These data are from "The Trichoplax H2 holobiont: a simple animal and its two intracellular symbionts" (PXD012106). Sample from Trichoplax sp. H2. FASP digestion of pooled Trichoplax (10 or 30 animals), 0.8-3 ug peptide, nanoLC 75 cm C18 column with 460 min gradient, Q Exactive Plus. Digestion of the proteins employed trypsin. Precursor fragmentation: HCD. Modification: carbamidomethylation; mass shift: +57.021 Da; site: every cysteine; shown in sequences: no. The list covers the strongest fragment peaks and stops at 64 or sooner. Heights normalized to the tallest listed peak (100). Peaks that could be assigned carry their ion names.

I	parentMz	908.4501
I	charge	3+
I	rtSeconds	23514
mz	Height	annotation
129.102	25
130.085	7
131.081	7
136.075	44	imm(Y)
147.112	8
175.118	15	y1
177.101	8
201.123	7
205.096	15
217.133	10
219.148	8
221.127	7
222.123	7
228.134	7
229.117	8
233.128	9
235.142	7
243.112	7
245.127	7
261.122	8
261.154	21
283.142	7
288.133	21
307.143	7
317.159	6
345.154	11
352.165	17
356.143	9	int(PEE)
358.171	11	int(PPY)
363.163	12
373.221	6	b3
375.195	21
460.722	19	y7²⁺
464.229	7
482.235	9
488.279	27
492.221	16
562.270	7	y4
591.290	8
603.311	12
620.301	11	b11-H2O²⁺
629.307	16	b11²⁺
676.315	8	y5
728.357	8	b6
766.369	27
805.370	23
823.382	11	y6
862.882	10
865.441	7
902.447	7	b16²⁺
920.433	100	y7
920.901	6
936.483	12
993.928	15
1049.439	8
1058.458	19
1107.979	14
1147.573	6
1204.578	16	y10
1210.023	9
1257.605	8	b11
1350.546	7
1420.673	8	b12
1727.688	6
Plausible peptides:
#1 KPFPEEPPYTAYVGNLPFNCVQR: high
Formula: C126H183N31O35S
Calculated mass: 2722.3214 Da
Precursor error: +2.6 ppm
Share of listed intensity explained: 36%
Cleavages seen: 10 of 22
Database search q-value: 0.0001
Source protein: Eukaryotic translation initiation factor 4H (TRIADDRAFT_51503, B3RJK9)
Protein positions: 25-47
Precursor neutral mass: 2722.328 Da
Stretches of unproven order: K1-F3, P4-E6, P7-A11, G14-L16, C20-Q22
Apparently also in the isolation window: GTFGFVEFDDSRDAEDAVYDLNNK, charge 3, m/z 908.74; its peaks: y1 147.112, y2 261.154, b4 363.163, y3 375.195, y4 488.279, y6 766.369, y7 865.441